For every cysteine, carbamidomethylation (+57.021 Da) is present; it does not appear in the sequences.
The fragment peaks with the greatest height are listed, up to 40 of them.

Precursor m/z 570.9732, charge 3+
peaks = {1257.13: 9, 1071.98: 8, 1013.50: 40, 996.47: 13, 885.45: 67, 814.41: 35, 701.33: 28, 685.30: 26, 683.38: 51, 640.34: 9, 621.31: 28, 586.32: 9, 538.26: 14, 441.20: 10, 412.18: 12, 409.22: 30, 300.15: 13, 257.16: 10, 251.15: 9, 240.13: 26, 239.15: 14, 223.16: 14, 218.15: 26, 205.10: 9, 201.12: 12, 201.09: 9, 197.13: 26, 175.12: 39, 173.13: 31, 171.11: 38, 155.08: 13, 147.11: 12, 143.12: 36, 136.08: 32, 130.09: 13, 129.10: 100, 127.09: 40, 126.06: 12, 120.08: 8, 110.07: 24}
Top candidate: (carb)-LQERKQALYEYAR
Assignment confidence: strong
Mods: carbamylation on the N-terminus
Molecular formula: C75H119N23O23
Mass error: +7.5 ppm
Explained intensity: 43%
Protein match: Lipid droplet-regulating VLDL assembly factor AUP1 (AUP1, Q9Y679)
Protein positions: 386-398
Species: Homo sapiens
Measured neutral mass: 1709.898 Da
Order not shown by the fragments: L1-K5, Y11-A12
Labelled peaks:
m/z 129.10: a1
m/z 136.08: Imm-Y
m/z 175.12: y1
m/z 257.16: a2
m/z 409.22: y3
m/z 538.26: y4
m/z 701.33: y5
m/z 814.41: y6
m/z 885.45: y7
m/z 996.47: y8-NH3
m/z 1013.50: y8

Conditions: Sample: Homo sapiens. Precursor fragmentation: HCD.